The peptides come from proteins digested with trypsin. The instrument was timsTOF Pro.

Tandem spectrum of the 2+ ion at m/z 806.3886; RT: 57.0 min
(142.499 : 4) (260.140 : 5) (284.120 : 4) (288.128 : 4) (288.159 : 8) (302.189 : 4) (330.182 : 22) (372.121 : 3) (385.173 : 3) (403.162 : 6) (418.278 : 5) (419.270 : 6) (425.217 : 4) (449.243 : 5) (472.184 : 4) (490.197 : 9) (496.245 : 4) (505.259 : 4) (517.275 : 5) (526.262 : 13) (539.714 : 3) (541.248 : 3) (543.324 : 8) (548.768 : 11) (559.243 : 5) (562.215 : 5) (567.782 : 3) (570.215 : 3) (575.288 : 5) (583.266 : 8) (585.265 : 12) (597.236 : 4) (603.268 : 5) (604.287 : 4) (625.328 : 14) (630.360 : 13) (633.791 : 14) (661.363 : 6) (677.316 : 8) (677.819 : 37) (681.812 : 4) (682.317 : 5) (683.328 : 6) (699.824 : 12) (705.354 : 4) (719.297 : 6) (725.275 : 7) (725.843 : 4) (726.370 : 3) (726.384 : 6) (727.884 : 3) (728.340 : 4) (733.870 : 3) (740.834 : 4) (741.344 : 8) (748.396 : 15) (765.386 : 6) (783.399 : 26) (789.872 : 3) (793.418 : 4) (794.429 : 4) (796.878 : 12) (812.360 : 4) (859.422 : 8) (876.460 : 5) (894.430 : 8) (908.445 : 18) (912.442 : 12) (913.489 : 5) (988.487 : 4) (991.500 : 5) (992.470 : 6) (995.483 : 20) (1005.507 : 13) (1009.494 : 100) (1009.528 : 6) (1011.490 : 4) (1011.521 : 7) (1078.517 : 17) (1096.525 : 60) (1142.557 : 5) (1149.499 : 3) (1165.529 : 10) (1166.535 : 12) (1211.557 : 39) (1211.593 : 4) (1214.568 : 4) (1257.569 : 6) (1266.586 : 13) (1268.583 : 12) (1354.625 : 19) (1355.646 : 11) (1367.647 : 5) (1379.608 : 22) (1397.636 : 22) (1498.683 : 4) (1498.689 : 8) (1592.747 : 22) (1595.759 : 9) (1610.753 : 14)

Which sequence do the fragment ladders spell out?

The precursor, m/z 806.3886 with charge state 2+, has neutral mass 1610.763 Da.

Take water plus a proton (19.018) as the start and read the y series from the C-terminus:
y(n) 425.217: +406.199 = a stretch of undetermined residues
y(n) 526.262: +101.045 = T
y(n) 625.328: +99.066 = V
y(n) 726.384: +101.056 = T
y(n) 783.399: +57.015 = G
y(n) 912.442: +129.043 = E
y(n) 1009.494: +97.052 = P
y(n) 1096.525: +87.031 = S
y(n) 1211.557: +115.032 = D
y(n) 1397.636: +186.079 = W
y(n) 1498.683: +101.047 = T
From the last y ion to the whole peptide (MH+): 113.09 = L/I

Partial sequence: LTWDSPEGTVT<gap 406.199>. Read L as L or I.

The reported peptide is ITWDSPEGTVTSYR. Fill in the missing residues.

SYR weighs 406.196, for the gap of 406.199.
Whole peptide: calculated 1610.758 Da, measured 1610.763.

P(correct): 99%
Explained peaks:
mz,ion
425.22,y3
526.26,y4
625.33,y5
726.38,y6
783.40,y7
912.44,y8
1009.49,y9
1096.53,y10
548.77,y10++
1211.56,y11
1397.64,y12
1498.68,y13
765.39,y7-H2O
894.43,y8-H2O
992.47,y9-NH3
496.25,y9-H2O++
1078.52,y10-H2O
1379.61,y12-H2O
740.83,y13-H2O++
585.27,b5-H2O
682.32,b6-H2O
385.17,internal PEGT
403.16,internal TWD
490.20,internal TWDS
Probable co-eluting peptide: FTVTC[+57.0215]EQSGWTGIK/2 at m/z 807.38, with b4 449.24, y6 661.36, y7 748.40, y8 876.46, y9 1005.51, y10 1165.53, y11 1266.59